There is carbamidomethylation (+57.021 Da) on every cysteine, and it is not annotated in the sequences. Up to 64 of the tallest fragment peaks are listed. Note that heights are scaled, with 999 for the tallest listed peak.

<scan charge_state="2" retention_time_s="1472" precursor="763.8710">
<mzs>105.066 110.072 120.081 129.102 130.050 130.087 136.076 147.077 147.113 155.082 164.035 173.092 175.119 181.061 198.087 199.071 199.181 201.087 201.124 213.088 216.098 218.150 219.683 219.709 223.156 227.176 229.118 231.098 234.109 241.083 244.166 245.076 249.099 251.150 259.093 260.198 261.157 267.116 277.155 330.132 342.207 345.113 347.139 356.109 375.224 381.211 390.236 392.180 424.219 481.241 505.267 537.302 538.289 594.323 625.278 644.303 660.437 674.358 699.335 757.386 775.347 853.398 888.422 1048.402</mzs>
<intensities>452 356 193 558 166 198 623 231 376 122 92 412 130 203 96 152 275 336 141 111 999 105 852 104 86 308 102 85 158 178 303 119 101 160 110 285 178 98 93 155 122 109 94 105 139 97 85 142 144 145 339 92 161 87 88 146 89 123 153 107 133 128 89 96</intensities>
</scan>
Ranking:
* SQMYTELHIYNK | 99%
Mods: none
Share of listed intensity explained: 33%
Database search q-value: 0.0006
Protein: Rhoptry-associated protein 1 (PF3D7_1410400, Q8ILZ1)
Protein positions: 594-605
Taxon: Plasmodium falciparum
Peak identities:
- 110.072: Imm-H
- 129.102: y1-H2O
- 130.087: y1-NH3
- 136.076: Imm-Y
- 147.113: y1
- 198.087: b2-H2O
- 199.071: b2-NH3
- 216.098: b2
- 261.157: y2
- 347.139: b3
- 424.219: y3
- 481.241: internal TELH
- 537.302: y4
- 625.278: b10-NH3^2
- 674.358: y5

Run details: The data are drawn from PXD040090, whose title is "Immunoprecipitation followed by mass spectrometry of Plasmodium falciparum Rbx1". The sample was taken from Plasmodium falciparum 3D7. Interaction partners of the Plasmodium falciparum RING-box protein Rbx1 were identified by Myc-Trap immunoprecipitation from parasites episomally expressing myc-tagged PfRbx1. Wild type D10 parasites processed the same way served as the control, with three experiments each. Sample details: genotype: episomal PfRbx1-myc expression; treatment: Myc-Trap immunoprecipitation; extract: anti-Myc immunoprecipitate eluate. Digestion protease: trypsin. The instrument in this experiment was Q Exactive HF; ions were fragmented by HCD.